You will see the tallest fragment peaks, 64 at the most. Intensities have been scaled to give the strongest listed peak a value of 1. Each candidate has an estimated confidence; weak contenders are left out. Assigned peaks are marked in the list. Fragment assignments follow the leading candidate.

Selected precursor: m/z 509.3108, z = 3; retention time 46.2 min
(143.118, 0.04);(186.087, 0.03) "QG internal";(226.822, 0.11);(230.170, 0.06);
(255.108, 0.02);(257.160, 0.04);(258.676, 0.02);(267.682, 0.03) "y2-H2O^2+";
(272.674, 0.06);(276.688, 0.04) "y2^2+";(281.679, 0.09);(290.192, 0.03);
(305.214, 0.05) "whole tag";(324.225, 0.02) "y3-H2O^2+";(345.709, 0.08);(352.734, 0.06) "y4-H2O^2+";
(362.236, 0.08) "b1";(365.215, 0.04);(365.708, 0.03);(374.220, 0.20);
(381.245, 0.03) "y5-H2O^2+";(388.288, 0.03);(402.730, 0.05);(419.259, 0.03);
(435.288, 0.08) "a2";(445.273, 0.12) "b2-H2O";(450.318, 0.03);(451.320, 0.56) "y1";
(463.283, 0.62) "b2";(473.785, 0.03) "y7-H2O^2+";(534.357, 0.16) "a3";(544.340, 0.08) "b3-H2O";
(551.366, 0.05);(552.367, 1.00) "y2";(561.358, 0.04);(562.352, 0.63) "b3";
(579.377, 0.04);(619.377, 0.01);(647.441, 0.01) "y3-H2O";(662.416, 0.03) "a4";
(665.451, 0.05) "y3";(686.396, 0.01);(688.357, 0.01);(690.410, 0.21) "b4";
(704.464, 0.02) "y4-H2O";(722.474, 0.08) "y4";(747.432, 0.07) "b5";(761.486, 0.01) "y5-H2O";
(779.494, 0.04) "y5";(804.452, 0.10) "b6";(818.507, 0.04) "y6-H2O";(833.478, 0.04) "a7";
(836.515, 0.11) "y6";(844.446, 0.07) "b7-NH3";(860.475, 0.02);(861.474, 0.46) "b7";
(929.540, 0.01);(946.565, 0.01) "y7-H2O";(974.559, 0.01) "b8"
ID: (tmtpro)-GTVQGGGLTK(tmtpro) [0.99]
Formula: C54[13C]14H118N14[15N]4O20 | Precursor error: -1.0 ppm | Share of listed intensity explained: 81% | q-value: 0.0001 | Residues whose order the peaks leave open: none

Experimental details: Proteins were subjected to digestion with trypsin. Note that the instrument was Orbitrap Fusion Lumos.